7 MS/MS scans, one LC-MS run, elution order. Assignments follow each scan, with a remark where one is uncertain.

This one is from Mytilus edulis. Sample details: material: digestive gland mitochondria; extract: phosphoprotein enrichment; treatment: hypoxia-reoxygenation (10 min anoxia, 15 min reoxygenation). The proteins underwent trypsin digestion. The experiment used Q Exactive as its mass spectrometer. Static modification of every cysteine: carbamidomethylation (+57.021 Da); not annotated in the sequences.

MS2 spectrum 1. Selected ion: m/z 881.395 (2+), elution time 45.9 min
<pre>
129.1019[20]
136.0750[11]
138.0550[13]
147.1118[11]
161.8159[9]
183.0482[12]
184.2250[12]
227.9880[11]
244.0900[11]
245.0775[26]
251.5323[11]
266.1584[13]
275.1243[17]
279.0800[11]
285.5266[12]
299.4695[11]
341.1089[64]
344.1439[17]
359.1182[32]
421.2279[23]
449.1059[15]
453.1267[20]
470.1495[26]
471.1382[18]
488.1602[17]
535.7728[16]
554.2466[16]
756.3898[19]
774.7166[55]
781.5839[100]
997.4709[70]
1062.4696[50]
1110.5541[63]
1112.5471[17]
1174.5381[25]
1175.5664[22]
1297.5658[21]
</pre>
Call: ENDEVIAM(+15.99)YCVHHK isolated at M+1
Certainty: 0.90
Theoretical neutral mass: 1759.7658 Da
Intensity explained: 31%
Source protein: UspA domain-containing protein (MEDL_60916, A0A8S3UYX3)
Protein positions: 36-49
Neutral mass: 1760.775 Da (M+1 peak)
What each peak is: y(1)+ (147.11) | y(3)+ (421.23) | y(9)+ (1174.54) | b(2)+ (244.09) | b(3)+ (359.12) | b(4)+ (488.16) | y(1)-H2O+ (129.10) | y(2)-H2O+ (266.16) | b(3)-H2O+ (341.11) | b(4)-H2O+ (470.15) | b(4)-NH3+ (471.14) | int(DEV) (344.14) | imm(Y) (136.08)

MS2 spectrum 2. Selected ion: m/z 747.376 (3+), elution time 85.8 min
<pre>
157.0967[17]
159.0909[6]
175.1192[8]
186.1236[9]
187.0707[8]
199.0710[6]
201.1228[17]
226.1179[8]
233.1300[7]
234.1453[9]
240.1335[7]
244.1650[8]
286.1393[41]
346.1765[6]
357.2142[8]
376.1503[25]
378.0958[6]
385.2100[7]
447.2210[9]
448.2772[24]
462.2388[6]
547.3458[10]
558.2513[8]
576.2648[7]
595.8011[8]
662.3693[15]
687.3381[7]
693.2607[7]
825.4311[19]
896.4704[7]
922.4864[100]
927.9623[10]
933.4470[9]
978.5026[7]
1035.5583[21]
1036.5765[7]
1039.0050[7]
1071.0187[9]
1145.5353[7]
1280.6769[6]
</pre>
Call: VGEVVM(+15.99)DDSQKIPYDVTLSK isolated at M+1
Certainty: 0.98
Theoretical neutral mass: 2238.1090 Da
Intensity explained: 68%
Source protein: PARP (MEDL_31155, A0A8S3S6V7)
Protein positions: 2054-2073
Neutral mass: 2239.106 Da (M+1 peak)
What each peak is: y(2)+ (234.15) | y(4)+ (448.28) | y(5)+ (547.35) | y(6)+ (662.37) | y(7)+ (825.43) | y(8)+ (922.49) | y(9)+ (1035.56) | y(16)++ (927.96) | b(2)+ (157.10) | b(3)+ (286.14) | b(4)+ (385.21) | a(4)+ (357.21) | int(GE) (187.07) | int(VT) (201.12) | int(VVM(+15.99)) (346.18) | int(PYD) (376.15) | int(M(+15.99)DD) (378.10) | int(PYDVT) (576.26)

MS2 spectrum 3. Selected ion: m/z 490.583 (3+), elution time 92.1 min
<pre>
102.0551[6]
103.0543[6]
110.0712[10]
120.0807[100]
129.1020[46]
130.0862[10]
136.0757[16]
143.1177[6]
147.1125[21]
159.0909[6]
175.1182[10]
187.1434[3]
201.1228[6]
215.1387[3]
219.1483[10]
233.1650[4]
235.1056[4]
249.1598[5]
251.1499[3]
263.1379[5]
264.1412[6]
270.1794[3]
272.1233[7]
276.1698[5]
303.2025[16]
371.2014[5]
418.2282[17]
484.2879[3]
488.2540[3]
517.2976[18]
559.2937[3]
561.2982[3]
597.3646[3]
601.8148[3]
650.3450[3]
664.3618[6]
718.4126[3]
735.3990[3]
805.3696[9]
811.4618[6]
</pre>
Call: FKLGDEDFVDGVK isolated at M+1
Certainty: 0.99
Theoretical neutral mass: 1467.7246 Da
Intensity explained: 66%
Source protein: Uncharacterized protein (MEDL_26988, A0A8S3S3G0)
Protein positions: 262-274
Neutral mass: 1468.727 Da (M+1 peak)
What each peak is: y(1)+ (147.11) | y(3)+ (303.20) | y(4)+ (418.23) | y(5)+ (517.30) | y(6)+ (664.36) | b(2)+ (276.17) | b(5)+ (561.30) | b(7)+ (805.37) | y(1)-H2O+ (129.10) | y(1)-NH3+ (130.09) | int(VDG) (272.12) | imm(E) (102.06) | imm(F) (120.08)

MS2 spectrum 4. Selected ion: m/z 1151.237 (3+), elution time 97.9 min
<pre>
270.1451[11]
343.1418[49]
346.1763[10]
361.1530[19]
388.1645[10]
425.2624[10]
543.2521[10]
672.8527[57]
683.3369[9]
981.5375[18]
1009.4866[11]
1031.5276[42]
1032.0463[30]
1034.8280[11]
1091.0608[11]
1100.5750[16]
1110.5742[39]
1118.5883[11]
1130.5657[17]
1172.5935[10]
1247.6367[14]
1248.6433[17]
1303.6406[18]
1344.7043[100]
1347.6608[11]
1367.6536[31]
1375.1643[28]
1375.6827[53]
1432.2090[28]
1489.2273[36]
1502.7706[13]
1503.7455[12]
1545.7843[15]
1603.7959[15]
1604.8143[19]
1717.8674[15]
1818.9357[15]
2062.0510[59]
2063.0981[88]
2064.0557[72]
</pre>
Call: ISCLNLGSNEYHPFTLTSAPHEENLSLHIR isolated at M+2
Certainty: 0.70
Other contenders: ISCLN(+0.98)LGSNEYHPFTLTSAPHEENLSLHIR isolated at M+1 - 0.10; ISCLNLGSN(+0.98)EYHPFTLTSAPHEENLSLHIR isolated at M+1 - 0.05
Source protein: DUOX (MEDL_49121, A0A8S3TS27)
Protein positions: 808-837
Neutral mass: 3450.689 Da (M+2 peak)
What each peak is (top candidate): y(3)+ (425.26) | y(8)+ (981.54) | y(9)+ (1110.57) | y(10)+ (1247.64) | y(11)+ (1344.70) | y(11)++ (672.85) | y(13)+ (1502.77) | y(14)+ (1603.80) | y(18)+ (2062.05) | y(18)++ (1031.53) | y(24)++ (1375.16) | b(3)+ (361.15) | y(19)-H2O++ (1091.06) | y(20)-H2O++ (1172.59) | b(3)-H2O+ (343.14) | b(6)-H2O+ (683.34) | b(18)-NH3++ (1009.49) | int(PFT) (346.18) | int(CLN) (388.16) | y(10)+ iso1 (1248.64)

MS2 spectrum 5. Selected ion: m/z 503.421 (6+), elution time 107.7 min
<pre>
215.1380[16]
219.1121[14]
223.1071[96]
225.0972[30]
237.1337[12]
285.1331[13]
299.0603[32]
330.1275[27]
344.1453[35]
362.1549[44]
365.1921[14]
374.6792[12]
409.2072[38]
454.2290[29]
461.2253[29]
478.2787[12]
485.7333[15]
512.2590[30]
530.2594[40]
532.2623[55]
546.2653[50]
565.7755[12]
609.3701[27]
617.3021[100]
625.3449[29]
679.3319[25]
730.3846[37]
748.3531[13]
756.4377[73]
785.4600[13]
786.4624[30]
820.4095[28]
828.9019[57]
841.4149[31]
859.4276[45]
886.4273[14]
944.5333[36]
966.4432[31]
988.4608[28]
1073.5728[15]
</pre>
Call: SHHVAFSAELTHPIENIAAEEIAHFDK isolated at M+2
Certainty: 0.90
Other contenders: SHHVAFSAELTHPIEN(+0.98)IAAEEIAHFDK isolated at M+1 - 0.10
Theoretical neutral mass: 3012.4730 Da
Intensity explained: 65%
Source protein: EP protein (Q6UQ16)
Protein positions: 105-131
Neutral mass: 3014.482 Da (M+2 peak)
What each peak is (top candidate): y(3)+ (409.21) | y(4)+ (546.27) | y(5)+ (617.30) | y(6)+ (730.38) | y(7)+ (859.43) | y(8)+ (988.46) | y(9)++ (530.26) | y(10)++ (565.78) | b(2)+ (225.10) | b(3)+ (362.15) | b(4)+ (461.23) | b(5)+ (532.26) | b(6)+ (679.33) | b(9)+ (966.44) | b(15)++ (828.90) | y(7)-H2O+ (841.41) | y(8)-H2O++ (485.73) | b(3)-H2O+ (344.15) | b(7)-H2O+ (748.35) | b(7)-H2O++ (374.68) | int(LT) (215.14) | int(AF) (219.11) | int(HV) (237.13) | int(HF) (285.13) | int(AEE) (330.13) | int(PIEN) (454.23)

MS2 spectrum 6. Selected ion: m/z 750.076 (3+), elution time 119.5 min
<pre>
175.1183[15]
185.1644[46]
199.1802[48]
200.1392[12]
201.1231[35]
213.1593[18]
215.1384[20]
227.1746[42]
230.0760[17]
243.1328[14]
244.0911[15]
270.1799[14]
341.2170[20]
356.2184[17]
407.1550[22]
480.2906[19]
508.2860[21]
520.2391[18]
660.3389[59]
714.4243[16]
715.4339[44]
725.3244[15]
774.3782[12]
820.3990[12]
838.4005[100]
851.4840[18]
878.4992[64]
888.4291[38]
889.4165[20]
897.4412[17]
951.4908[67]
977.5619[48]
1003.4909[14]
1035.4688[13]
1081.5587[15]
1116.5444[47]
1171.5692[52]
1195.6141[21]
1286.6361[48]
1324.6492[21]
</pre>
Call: IGSHITGGDIYGVVYENILVK isolated at M+1
Certainty: 0.90
Theoretical neutral mass: 2246.1947 Da
Intensity explained: 46%
Source protein: H(+)-transporting two-sector ATPase (MEDL_28798, A0A8S3S9G9)
Protein positions: 149-169
Neutral mass: 2247.206 Da (M+1 peak)
What each peak is: y(6)+ (715.43) | y(7)+ (878.50) | y(8)+ (977.56) | b(5)+ (508.29) | b(9)+ (838.40) | b(10)+ (951.49) | b(12)+ (1171.57) | b(17)++ (888.43) | b(9)-H2O+ (820.40) | a(5)+ (480.29) | int(GGD) (230.08) | int(NIL) (341.22) | int(YEN) (407.16) | int(YENI) (520.24)

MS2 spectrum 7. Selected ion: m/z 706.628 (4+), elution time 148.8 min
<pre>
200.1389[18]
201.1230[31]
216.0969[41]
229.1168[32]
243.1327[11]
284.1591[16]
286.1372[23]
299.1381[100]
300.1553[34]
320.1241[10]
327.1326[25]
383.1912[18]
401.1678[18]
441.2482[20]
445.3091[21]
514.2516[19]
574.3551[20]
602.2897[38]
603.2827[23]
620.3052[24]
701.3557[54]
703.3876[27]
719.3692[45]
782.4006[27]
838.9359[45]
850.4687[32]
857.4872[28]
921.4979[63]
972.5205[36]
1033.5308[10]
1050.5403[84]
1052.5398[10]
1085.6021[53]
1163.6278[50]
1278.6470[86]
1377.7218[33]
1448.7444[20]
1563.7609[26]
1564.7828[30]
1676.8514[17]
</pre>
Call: QTIGYGVVTNILDAVDIEAFEEGLKK isolated at M+1
Certainty: 0.99
Theoretical neutral mass: 2821.4749 Da
Intensity explained: 74%
Source protein: Elongation factor Tu, mitochondrial (MEDL_8704, A0A8S3QDV1)
Protein positions: 442-467
Neutral mass: 2822.483 Da (M+1 peak)
What each peak is: y(4)+ (445.31) | y(5)+ (574.36) | y(6)+ (703.39) | y(7)+ (850.47) | y(7)+++ (284.16) | y(8)+ (921.50) | y(9)+ (1050.54) | y(10)+ (1163.63) | y(11)+ (1278.65) | y(12)+ (1377.72) | y(13)+ (1448.74) | y(14)+ (1563.76) | y(14)++ (782.40) | y(15)+ (1676.85) | y(15)++ (838.94) | y(19)++ (1052.54) | b(6)+ (620.31) | b(7)+ (719.37) | b(10)+ (1033.53) | b(4)-NH3+ (383.19) | b(6)-H2O+ (602.29) | b(6)-NH3+ (603.28) | b(7)-H2O+ (701.36) | int(VT) (201.12) | int(TN) (216.10) | int(LD) (229.12) | int(IE) (243.13) | int(DAV) (286.14) | int(LDA) (300.16) | int(DAVD) (401.17)